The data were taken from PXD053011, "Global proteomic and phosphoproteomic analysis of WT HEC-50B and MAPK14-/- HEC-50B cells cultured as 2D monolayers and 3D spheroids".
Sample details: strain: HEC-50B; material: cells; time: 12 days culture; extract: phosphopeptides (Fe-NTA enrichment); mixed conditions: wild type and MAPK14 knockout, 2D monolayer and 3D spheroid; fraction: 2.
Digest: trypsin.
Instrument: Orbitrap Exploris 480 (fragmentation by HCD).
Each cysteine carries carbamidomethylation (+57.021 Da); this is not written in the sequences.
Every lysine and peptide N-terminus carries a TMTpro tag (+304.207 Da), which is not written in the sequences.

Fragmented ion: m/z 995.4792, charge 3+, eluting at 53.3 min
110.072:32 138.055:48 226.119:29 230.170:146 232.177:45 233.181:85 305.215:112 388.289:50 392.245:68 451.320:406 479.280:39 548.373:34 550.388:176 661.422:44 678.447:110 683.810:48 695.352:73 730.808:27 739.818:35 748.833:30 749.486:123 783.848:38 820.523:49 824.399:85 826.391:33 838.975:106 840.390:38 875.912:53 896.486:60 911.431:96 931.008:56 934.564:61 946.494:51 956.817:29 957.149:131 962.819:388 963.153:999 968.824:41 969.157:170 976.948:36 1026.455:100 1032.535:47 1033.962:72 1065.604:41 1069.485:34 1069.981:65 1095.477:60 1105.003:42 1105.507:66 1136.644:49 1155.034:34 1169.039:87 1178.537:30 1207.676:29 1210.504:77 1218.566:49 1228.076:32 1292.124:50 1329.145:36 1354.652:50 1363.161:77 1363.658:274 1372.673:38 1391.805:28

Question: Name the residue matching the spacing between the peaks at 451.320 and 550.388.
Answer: With a residue mass of 99.068, valine (V) matches the gap of 99.068.

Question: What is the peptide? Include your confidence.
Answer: SSSEESDS[Phospho]DREALAAMNAAQVK - 0.98

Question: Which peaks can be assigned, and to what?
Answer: precursor-H3PO4+++ isotope at 963.153, y1+ at 451.320, precursor-H3PO4+++ at 962.819, y2+ at 550.388, y4+ at 749.486, whole tag at 305.215, y3+ at 678.447, y13++ at 838.975, b7+ at 1026.455, b6+ at 911.431, b20-H3PO4++ at 1169.039, b5+ at 824.399, b9-H3PO4+ at 1210.504, b4+ at 695.352, b17-H3PO4++ at 1033.962, b1+ at 392.245, b19-H3PO4++ isotope at 1105.507, b18-H3PO4++ isotope at 1069.981, y6+ at 934.564, y14++ at 896.486, b8-H3PO4+ at 1095.477, y15-H3PO4++ at 931.008, b14-H3PO4++ at 875.912, b21-H3PO4++ at 1218.566, y5+ at 820.523, y8+ at 1136.644, b10-H3PO4++ at 683.810, y3-NH3+ at 661.422, b19-H3PO4++ at 1105.003, y7+ at 1065.604, b2+ at 479.280, b12-H3PO4++ at 783.848, b13-H3PO4++ at 840.390, b16-H3PO4++ at 976.948, b18-H3PO4++ at 1069.485, y9+ at 1207.676, y11+ at 1391.805

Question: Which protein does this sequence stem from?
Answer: Treacle protein (TCOF1, Q13428), residues 477 to 498.

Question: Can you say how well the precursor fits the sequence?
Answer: theoretical_mz=995.4770; error=+2.2 ppm.

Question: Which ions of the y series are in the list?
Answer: y1, y2, y3, y4, y5, y6, y7, y8, y9, y11, y13 and y14.

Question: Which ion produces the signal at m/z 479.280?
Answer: m/z 479.280 = b2+; the first 2 residues (SS), charge 1+.